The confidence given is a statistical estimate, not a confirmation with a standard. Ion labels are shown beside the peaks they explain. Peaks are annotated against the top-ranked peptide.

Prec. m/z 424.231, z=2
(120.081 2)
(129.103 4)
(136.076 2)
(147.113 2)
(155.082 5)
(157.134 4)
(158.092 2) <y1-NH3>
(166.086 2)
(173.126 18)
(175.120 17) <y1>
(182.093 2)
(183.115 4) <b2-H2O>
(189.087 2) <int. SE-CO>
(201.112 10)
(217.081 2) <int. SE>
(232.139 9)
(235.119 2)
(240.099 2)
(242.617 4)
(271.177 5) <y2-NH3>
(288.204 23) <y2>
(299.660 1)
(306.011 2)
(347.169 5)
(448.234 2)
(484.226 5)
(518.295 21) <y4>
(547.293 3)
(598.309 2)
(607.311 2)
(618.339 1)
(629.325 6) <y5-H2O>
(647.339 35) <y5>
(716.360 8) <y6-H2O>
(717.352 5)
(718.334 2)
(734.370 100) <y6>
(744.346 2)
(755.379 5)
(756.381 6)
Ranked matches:
* ISETELR [70%]
* ISETEIR [25%]
Precursor neutral mass: 846.447 Da

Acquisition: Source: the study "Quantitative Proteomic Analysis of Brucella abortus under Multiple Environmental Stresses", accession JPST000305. Source species: Brucella abortus. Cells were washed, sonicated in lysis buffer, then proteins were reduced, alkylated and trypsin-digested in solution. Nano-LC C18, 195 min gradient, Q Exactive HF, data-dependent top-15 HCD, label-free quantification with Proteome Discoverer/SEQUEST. Sample details: strain: 104-M; material: cells. Enzyme: trypsin.